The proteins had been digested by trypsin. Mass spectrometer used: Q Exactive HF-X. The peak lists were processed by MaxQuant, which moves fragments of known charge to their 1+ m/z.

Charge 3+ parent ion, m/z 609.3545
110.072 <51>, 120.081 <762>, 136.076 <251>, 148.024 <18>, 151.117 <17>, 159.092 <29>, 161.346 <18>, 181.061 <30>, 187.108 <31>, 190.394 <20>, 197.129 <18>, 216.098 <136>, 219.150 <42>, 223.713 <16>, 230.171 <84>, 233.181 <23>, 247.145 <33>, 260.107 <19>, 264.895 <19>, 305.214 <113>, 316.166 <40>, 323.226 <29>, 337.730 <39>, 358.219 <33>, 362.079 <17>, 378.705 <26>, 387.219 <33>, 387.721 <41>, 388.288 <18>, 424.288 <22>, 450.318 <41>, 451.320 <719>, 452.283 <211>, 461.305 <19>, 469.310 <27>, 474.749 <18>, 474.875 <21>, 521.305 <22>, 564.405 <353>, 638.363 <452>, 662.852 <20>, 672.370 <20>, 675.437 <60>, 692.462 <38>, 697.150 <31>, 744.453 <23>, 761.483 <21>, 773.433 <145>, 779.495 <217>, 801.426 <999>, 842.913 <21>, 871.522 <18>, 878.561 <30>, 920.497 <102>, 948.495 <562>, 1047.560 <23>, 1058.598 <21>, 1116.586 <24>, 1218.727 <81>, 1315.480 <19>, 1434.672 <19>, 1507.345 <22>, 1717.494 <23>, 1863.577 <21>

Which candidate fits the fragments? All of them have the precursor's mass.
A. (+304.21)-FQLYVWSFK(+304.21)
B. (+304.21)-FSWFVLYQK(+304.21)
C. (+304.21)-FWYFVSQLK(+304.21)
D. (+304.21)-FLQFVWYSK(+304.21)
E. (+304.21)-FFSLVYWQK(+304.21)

It is C, (+304.21)-FWYFVSQLK(+304.21). How many b and y ions does each candidate match? 2 for A, 2 for B, 10 for C, 2 for D and 2 for E.

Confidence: 0.99
Ions assigned: 451.320 [y1] | 564.405 [y2] | 692.462 [y3] | 779.495 [y4] | 878.561 [y5] | 452.283 [b1] | 638.363 [b2] | 801.426 [b3] | 948.495 [b4] | 1047.560 [b5] | 675.437 [y3-NH3] | 761.483 [y4-H2O] | 1116.586 [b6-H2O] | 424.288 [a1] | 773.433 [a3] | 920.497 [a4] | 187.108 [int. VS] | 216.098 [int. SQ] | 219.150 [int. FV-CO] | 247.145 [int. FV] | 120.081 [immonium F] | 136.076 [immonium Y] | 159.092 [immonium W] | 305.214 [intact tag]